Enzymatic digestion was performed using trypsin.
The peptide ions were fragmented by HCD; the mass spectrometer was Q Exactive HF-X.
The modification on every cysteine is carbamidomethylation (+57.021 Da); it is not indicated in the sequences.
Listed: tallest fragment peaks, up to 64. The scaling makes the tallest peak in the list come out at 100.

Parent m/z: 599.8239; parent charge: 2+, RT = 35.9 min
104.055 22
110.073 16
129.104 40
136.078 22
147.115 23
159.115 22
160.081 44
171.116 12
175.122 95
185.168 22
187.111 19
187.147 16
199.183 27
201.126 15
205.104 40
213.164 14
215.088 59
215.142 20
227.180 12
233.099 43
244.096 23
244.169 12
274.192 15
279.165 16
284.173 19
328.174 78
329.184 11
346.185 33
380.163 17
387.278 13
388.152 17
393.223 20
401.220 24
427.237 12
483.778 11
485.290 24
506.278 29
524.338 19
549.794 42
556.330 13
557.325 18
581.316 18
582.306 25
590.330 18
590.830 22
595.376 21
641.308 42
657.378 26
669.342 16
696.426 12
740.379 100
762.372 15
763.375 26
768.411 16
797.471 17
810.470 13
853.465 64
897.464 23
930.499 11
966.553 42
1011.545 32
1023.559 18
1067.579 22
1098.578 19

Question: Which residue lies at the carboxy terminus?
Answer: The residue is lysine (K).

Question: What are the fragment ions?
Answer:
147.12	y1 +K
284.17	y2 +H
641.31	y5 +NDQ
740.38	y6 +V
853.47	y7 +I
427.24	y7²⁺
966.55	y8 +L
483.78	y8²⁺
233.10	b2 +MT
346.19	b3 +L
129.10	y1-H2O
215.09	b2-H2O
328.17	b3-H2O
897.46	b8-H2O
205.10	a2
104.06	M immonium
110.07	H immonium

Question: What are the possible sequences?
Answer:
1. MTLIVNDQHK | 99%

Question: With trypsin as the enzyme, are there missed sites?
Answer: No.

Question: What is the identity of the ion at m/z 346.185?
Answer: The peak at m/z 346.185 belongs to b3, i.e. the first 3 residues (MTL), charge 1+.

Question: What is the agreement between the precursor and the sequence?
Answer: By calculation the m/z is 599.8161, which means an error of +13.0 ppm.

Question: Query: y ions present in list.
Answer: y1, y2, y5, y6, y7 and y8.